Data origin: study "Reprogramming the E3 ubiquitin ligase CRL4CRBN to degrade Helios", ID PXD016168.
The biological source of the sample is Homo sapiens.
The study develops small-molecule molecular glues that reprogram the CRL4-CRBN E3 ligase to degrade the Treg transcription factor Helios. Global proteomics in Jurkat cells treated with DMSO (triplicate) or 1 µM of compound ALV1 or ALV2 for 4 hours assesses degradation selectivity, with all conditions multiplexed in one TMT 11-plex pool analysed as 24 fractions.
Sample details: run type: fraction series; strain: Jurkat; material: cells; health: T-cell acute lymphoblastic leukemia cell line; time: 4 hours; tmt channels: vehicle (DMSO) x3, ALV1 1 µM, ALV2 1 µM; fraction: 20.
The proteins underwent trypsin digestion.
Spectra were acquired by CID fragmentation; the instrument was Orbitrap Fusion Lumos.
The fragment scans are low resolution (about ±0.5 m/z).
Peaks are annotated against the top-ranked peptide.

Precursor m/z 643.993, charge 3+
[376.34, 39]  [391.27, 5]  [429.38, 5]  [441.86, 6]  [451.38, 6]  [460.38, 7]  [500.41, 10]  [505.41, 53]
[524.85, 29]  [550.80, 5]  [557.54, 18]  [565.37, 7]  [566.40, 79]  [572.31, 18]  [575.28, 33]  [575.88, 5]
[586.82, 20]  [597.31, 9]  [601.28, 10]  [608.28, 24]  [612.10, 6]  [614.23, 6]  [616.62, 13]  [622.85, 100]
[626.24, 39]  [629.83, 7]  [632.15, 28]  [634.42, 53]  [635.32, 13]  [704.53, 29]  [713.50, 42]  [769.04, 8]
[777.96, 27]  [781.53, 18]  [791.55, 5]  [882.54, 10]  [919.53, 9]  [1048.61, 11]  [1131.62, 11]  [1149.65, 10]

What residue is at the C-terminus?
K = lysine.

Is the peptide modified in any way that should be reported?
Yes (a TMT 6/10/11-plex tag on the N-terminus, oxidation on M5 and a TMT 6/10/11-plex tag on K13).

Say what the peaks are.
y1 (376.34) | y4^2+ (391.27) | b2 (429.38) | y5^2+ (441.86) | b7-H2O^2+ (451.38) | b7^2+ (460.38) | b3 (500.41) | y2 (505.41) | b8^2+ (524.85) | b4 (557.54) | b9-H2O^2+ (566.40) | b9^2+ (575.28) | y8^2+ (614.23) | y3 (634.42) | y3 isotope (635.32) | b5 or b11-H2O^2+ (704.53) | b11^2+ (713.50) | b12-H2O^2+ (769.04) | b12^2+ or y12-H2O^2+ (777.96) | y4 (781.53) | b6 (791.55) | y5 (882.54) | b7 (919.53) | b8 (1048.61) | b9-H2O (1131.62) | b9 (1149.65)

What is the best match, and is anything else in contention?
[TMT6plex]-QAAGM[Oxidation]SQETFEEK[TMT6plex] (almost certain, 99%)

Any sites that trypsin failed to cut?
It has none.

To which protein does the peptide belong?
Microcephalin (MCPH1, Q8NEM0), residues 317 to 329.

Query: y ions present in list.
y1, y2, y3, y4, y5 and y8.